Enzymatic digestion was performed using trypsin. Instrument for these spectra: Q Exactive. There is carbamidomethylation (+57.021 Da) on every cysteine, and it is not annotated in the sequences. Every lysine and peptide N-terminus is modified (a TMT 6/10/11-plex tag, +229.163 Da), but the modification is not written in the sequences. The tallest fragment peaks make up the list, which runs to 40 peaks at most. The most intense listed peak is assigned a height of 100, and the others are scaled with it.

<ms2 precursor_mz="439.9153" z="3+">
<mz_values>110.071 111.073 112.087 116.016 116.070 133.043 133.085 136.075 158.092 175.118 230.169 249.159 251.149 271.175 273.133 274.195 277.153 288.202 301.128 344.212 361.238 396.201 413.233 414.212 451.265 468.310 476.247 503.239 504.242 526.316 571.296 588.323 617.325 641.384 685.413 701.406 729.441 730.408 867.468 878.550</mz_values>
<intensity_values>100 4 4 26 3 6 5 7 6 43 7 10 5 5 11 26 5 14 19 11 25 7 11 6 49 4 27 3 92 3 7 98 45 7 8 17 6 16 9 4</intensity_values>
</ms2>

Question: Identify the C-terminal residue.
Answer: Arginine, i.e. R.

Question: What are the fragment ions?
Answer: y1 = 175.118, y2 = 288.202, y3 = 451.265, y4 = 588.323, y5 = 701.406, b2 = 344.212, b3 = 504.242, b4 = 617.325, b5 = 730.408, b6 = 867.468, y1-NH3 = 158.092, y2-NH3 = 271.175, y4-NH3 = 571.296, a3 = 476.247, YL-CO internal = 249.159, LH internal = 251.149, HY-CO internal = 273.133, YL internal = 277.153, HY internal = 301.128, LHY internal = 414.212, Imm-H = 110.071, Imm-R-NH3 = 112.087, Imm-C(cam) = 133.043, Imm-Y = 136.075, cleaved tag = 230.169, Imm-H 13C = 111.073

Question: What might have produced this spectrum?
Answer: GGCLLHYLR
Estimated confidence: 99%

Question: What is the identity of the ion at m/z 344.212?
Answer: m/z 344.212, ion b2, the first 2 residues (GG), charge 1+.

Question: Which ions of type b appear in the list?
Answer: b2, b3, b4, b5 and b6.

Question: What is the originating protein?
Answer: Protein kinase domain-containing protein (NEMVEDRAFT_v1g196615, A7RFY7), residues 59 to 67.